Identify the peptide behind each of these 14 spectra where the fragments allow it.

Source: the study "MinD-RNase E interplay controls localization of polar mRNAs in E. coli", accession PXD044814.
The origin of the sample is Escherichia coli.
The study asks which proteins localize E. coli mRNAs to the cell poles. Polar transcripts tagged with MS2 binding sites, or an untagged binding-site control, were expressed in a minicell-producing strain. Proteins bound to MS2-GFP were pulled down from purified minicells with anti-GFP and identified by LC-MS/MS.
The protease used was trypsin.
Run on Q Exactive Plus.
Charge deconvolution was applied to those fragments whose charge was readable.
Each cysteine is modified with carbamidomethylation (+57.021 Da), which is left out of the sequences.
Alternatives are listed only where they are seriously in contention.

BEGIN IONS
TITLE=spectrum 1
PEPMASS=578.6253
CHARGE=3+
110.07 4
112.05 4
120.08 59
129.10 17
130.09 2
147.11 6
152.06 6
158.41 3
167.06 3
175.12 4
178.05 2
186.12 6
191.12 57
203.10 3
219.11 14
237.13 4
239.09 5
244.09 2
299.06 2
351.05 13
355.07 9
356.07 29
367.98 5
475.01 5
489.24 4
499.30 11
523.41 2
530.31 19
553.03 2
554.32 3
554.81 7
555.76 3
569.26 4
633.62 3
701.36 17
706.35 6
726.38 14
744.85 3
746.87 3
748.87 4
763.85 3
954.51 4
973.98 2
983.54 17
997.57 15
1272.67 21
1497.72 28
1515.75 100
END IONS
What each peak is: [(1515.75, "y13"), (120.08, "imm. F"), (191.12, "a2"), (1272.67, "y11"), (701.36, "y12^2"), (129.10, "y1-18"), (997.57, "y9"), (219.11, "b2"), (499.30, "y9^2"), (554.81, "y10-17^2"), (147.11, "y1"), (554.32, "y10-18^2"), (130.09, "y1-17"), (244.09, "internal NE")]
Interpretation: AFNEM(ox)QPIVDRQAAK
Probability: 0.90
Elemental formula: C74H120N22O24S | Share of listed intensity explained: 59% | Cleavages seen: 5 of 14 | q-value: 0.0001

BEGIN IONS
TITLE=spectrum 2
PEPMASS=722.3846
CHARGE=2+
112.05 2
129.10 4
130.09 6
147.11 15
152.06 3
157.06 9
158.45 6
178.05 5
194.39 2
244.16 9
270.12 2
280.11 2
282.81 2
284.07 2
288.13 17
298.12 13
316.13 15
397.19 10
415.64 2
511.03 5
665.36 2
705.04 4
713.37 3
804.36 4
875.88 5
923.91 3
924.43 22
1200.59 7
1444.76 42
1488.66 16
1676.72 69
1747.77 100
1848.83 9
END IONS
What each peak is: [(147.11, "y1"), (244.16, "y2"), (1200.59, "b11"), (130.09, "y1-17"), (129.10, "y1-18"), (713.37, "precursor-18^2")]
Interpretation: DGVIRVICSAEPK
Probability: 0.60

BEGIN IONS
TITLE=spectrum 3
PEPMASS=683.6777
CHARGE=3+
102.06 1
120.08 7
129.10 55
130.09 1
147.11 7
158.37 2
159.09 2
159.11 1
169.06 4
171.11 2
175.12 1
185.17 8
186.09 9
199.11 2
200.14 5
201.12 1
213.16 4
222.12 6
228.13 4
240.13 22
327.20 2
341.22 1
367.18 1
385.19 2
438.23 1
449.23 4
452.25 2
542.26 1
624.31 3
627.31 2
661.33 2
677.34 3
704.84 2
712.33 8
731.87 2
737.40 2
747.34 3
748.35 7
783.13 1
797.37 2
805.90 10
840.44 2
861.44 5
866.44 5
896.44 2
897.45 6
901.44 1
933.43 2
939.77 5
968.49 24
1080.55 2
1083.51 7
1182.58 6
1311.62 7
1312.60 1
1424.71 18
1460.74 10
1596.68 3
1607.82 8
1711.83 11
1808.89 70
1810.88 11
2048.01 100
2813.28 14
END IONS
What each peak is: [(240.13, "b3-18"), (1460.74, "y14"), (896.44, "y17^2"), (102.06, "imm. E"), (201.12, "b2"), (175.12, "y1")]
Interpretation: LSGHGHSMVITDLPGVGESR
Probability: 0.90
Elemental formula: C86H141N27O29S | Share of listed intensity explained: 7% | Cleavages seen: 4 of 19 | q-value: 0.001

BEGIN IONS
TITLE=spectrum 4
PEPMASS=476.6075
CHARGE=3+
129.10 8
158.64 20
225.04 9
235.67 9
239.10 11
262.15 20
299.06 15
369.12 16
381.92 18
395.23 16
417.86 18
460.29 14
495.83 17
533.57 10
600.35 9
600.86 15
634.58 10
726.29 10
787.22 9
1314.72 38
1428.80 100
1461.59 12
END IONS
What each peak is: [(1314.72, "y11"), (262.15, "y2"), (460.29, "y4"), (600.35, "y10^2")]
Interpretation: LDQKRNNVVVSR
Probability: 0.90
Elemental formula: C59H106N22O19 | Share of listed intensity explained: 20% | Cleavages seen: 4 of 11 | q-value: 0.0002

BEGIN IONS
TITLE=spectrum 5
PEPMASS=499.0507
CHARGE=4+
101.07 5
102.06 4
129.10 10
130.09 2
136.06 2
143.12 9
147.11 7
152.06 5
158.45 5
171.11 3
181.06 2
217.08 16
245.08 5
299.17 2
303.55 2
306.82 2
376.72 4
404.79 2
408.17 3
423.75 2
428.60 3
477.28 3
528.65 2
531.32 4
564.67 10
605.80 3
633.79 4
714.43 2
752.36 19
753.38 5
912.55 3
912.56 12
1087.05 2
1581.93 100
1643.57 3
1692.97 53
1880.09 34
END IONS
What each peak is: [(1581.93, "y15"), (1692.97, "y16-17"), (1880.09, "y18"), (912.56, "y9"), (143.12, "a2"), (101.07, "imm. Q"), (531.32, "y5"), (171.11, "b2"), (299.17, "internal GIQ"), (714.43, "y13^2")]
Interpretation: IGIQPGHIHKPGKVGIVSR
Probability: 0.90
Elemental formula: C90H153N29O22 | Share of listed intensity explained: 63% | Cleavages seen: 6 of 18 | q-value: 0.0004

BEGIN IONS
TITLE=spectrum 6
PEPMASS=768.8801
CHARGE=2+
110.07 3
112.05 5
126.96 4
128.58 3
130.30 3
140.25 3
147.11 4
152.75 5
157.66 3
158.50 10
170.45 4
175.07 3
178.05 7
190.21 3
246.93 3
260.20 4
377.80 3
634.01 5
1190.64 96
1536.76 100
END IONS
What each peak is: [(1536.76, "precursor"), (1190.64, "y10"), (147.11, "y1"), (260.20, "y2"), (175.07, "b2")]
Interpretation: SSGDPADQKYVELK
Probability: 0.90
Elemental formula: C66H105N17O25 | Share of listed intensity explained: 76% | Cleavages seen: 4 of 13 | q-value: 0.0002

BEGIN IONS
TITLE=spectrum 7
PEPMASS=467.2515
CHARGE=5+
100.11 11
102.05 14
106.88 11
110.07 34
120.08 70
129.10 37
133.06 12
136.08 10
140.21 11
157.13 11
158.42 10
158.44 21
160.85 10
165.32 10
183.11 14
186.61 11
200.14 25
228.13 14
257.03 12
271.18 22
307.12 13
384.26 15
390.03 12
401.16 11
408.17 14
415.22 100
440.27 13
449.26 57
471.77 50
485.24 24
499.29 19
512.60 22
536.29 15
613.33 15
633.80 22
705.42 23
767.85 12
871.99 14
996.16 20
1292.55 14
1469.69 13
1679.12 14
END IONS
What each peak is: [(415.22, "y7^2"), (120.08, "imm. F"), (471.77, "y8^2"), (129.10, "y1-18"), (110.07, "imm. H"), (200.14, "b2"), (512.60, "y13^3"), (271.18, "b3"), (499.29, "b5"), (536.29, "y9^2"), (613.33, "b6"), (384.26, "b4"), (102.05, "imm. E"), (183.11, "b2-17"), (440.27, "y3")]
Interpretation: KAAIDNAIHQAQELANGFHRK
Probability: 0.99
Elemental formula: C101H162N34O30 | Share of listed intensity explained: 53% | Cleavages seen: 10 of 20 | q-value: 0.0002

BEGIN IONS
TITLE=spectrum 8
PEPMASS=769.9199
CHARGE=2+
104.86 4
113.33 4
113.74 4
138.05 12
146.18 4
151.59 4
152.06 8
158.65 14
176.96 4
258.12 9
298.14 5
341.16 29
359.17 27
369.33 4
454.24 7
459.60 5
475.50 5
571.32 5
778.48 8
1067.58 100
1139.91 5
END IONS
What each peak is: [(1067.58, "y12"), (341.16, "b3-18"), (359.17, "b3"), (258.12, "b2"), (454.24, "b4-18"), (571.32, "y6")]
Interpretation: AWTIPVGATAPQAAGK
Probability: 0.90
Elemental formula: C70H111N19O20 | Share of listed intensity explained: 66% | Cleavages seen: 4 of 15 | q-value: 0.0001

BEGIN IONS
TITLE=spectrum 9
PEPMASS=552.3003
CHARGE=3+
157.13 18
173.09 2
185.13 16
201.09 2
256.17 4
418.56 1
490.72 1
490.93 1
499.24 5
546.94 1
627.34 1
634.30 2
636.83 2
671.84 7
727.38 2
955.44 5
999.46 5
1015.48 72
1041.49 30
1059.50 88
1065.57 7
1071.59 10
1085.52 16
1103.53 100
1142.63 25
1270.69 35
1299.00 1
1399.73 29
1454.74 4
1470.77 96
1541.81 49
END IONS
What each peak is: [(1470.77, "y13"), (1541.81, "y14"), (1270.69, "y11"), (1399.73, "y12"), (1142.63, "y10"), (157.13, "a2"), (185.13, "b2"), (1071.59, "y9"), (256.17, "b3"), (727.38, "y13-17^2"), (173.09, "internal AE-28"), (201.09, "internal AE"), (627.34, "y11-17^2")]
Interpretation: LAAEQAPTGRVEREK
Probability: 0.90
Elemental formula: C69H119N23O24 | Share of listed intensity explained: 45% | Cleavages seen: 6 of 14 | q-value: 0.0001

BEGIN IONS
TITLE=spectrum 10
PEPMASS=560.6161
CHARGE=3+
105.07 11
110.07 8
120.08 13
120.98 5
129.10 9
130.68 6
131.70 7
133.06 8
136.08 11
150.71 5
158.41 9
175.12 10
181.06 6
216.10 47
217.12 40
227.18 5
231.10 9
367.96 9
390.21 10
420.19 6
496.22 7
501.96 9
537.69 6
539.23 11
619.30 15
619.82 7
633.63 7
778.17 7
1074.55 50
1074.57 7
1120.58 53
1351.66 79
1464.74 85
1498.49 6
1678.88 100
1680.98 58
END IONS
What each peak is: [(1464.74, "y12"), (1351.66, "y11"), (1074.55, "y9"), (216.10, "b2"), (136.08, "imm. Y"), (175.12, "y1")]
Interpretation: SQLNYSEENLKQAR
Probability: 0.90
Elemental formula: C70H114N22O26 | Share of listed intensity explained: 38% | Cleavages seen: 4 of 13 | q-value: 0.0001

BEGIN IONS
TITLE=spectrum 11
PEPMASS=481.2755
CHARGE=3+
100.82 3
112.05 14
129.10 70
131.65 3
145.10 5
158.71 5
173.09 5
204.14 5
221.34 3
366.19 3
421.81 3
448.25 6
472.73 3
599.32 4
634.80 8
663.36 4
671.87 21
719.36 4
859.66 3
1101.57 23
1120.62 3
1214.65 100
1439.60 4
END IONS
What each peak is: [(1214.65, "y11"), (129.10, "y1-18"), (1101.57, "y10"), (671.87, "y12^2"), (448.25, "y12^3"), (204.14, "y2"), (599.32, "y11-17^2"), (663.36, "y12-17^2")]
Interpretation: VKIANRELEANGK
Probability: 0.90
Elemental formula: C61H108N20O20 | Share of listed intensity explained: 77% | Cleavages seen: 4 of 12 | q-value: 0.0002

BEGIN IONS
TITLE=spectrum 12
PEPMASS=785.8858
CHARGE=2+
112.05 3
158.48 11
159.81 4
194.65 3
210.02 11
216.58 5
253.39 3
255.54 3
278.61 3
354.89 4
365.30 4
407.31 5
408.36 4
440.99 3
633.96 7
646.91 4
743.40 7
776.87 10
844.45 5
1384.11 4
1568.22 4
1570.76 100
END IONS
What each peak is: [(1570.76, "precursor"), (776.87, "precursor-18^2"), (743.40, "y6"), (844.45, "y7")]
Interpretation: TQMSAAHTPEQITR
Probability: 0.60

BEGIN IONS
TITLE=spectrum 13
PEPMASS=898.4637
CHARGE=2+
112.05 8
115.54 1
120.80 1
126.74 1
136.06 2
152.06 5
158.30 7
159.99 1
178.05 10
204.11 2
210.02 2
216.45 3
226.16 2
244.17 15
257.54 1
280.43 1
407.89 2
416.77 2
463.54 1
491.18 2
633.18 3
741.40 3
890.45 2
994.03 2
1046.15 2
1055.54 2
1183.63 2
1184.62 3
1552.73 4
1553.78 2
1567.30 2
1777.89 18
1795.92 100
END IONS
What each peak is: [(1795.92, "precursor"), (244.17, "y2"), (741.40, "b7"), (1183.63, "y10"), (1055.54, "y9"), (226.16, "y2-18")]
Interpretation: ENAANIKGLTFTYEPK
Probability: 0.60

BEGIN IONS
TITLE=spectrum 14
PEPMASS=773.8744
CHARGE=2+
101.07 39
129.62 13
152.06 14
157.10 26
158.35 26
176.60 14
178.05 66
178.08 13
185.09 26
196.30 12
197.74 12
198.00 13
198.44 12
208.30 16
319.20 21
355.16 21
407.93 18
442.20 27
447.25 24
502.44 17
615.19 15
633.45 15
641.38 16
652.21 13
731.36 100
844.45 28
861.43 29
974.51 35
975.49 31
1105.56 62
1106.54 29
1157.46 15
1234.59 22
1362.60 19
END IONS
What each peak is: [(1105.56, "y10"), (101.07, "imm. Q"), (974.51, "y9"), (861.43, "y8"), (442.20, "b4"), (157.10, "a2"), (185.09, "b2"), (447.25, "y4"), (1234.59, "y11"), (355.16, "internal PQE"), (319.20, "y3")]
Interpretation: SPQEMIDEAVQTAK
Probability: 0.99
Elemental formula: C64H107N17O25S | Share of listed intensity explained: 39% | Cleavages seen: 7 of 13 | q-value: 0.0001